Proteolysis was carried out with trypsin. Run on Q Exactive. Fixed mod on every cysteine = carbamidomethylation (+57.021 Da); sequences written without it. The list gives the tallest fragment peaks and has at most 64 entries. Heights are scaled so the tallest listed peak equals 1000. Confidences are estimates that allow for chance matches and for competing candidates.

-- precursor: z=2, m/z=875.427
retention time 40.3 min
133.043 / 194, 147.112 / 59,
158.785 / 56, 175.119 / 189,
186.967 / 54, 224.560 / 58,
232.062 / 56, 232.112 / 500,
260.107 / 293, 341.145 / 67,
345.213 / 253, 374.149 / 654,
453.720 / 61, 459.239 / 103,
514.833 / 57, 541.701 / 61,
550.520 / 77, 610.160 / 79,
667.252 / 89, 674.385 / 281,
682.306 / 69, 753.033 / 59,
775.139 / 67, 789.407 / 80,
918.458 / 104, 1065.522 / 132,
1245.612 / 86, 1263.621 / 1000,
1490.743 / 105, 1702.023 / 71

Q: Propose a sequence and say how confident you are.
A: CVNLPTFEDAVLTDR
Confidence: 0.99

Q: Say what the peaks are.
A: 175.119 = y1, 674.385 = y6, 789.407 = y7, 918.458 = y8, 1065.522 = y9, 1263.621 = y11, 1490.743 = y13, 260.107 = b2, 374.149 = b3, 1245.612 = y11-H2O, 133.043 = a1, 232.112 = a2

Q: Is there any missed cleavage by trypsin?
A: None present.